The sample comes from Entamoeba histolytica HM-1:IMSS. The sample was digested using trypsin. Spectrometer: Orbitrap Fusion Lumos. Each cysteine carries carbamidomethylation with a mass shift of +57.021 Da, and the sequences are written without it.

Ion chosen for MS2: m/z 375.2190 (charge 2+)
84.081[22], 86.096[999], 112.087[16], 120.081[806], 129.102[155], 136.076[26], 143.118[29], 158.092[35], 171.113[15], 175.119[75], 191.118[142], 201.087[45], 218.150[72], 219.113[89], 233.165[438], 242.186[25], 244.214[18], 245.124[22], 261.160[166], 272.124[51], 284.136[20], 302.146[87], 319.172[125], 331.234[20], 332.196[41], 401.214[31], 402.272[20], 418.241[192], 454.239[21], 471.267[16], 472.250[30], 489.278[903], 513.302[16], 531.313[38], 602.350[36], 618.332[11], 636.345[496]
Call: IFAVGSR
Conf.: almost certain
Also possible: none
Modifications: none
Molecular formula: C34H56N10O9
Calculated mass: 748.4232 Da
Precursor mass error: +0.4 ppm
Matched intensity: 89%
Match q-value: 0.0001
Order taken from the database: G5-S6
Labelled peaks: 175.119 (y(1) +R) | 319.172 (y(3) +GS) | 418.241 (y(4) +V) | 489.278 (y(5) +A) | 636.345 (y(6) +F) | 261.160 (b(2) +IF) | 332.196 (b(3) +A) | 158.092 (y(1)-NH3) | 245.124 (y(2)-NH3) | 302.146 (y(3)-NH3) | 401.214 (y(4)-NH3) | 471.267 (y(5)-H2O) | 472.250 (y(5)-NH3) | 618.332 (y(6)-H2O) | 233.165 (a(2)) | 143.118 (int. AV-CO) | 171.113 (int. AV) | 191.118 (int. FA-CO) | 219.113 (int. FA) | 86.096 (imm(L/I)) | 112.087 (imm(R-NH3)) | 120.081 (imm(F))